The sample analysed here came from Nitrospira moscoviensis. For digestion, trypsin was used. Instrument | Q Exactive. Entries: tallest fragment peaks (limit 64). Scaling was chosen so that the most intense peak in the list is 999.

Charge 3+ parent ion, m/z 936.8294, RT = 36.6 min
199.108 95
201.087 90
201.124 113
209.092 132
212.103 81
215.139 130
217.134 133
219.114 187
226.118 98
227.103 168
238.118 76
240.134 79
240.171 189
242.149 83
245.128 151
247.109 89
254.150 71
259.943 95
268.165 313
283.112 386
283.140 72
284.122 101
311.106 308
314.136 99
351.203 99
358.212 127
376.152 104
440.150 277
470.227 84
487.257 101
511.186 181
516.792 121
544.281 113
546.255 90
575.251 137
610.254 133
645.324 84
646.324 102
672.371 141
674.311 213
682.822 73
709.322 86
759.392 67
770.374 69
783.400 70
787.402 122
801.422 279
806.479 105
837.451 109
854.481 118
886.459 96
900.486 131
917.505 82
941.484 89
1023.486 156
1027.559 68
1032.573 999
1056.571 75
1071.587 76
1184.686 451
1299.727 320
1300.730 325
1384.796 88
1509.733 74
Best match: M(+15.99)YEAVVKGEPFLEPGLPESFNVLVK
Estimated confidence: 90%
Mods: oxidation on M1; Molecular formula: C131H202N28O38S; Bond coverage: 9 of 24; Protein match: DNA-directed RNA polymerase subunit beta (rpoB, A0A0K2GAJ6); Species: Nitrospira moscoviensis; Observed mass: 2807.466 Da
Marked peaks: 247.109 [b2-CH4SO+], 268.165 [internal PGL], 283.112 [a2+], 284.122 [internal GEP], 311.106 [b2+], 314.136 [internal PES], 358.212 [internal PFL], 376.152 [b3-CH4SO+], 440.150 [b3+], 487.257 [internal EPFL], 511.186 [b4+], 516.792 [y9++], 546.255 [b5-CH4SO+], 610.254 [b5+], 645.324 [b6-CH4SO+], 674.311 [internal PESFNV], 709.322 [b6+], 806.479 [y7+], 917.505 [y8-H2O+], 1023.486 [b9+], 1032.573 [y9+], 1299.727 [y12+], 1300.730 [y12+ isotope], 1509.733 [b13+]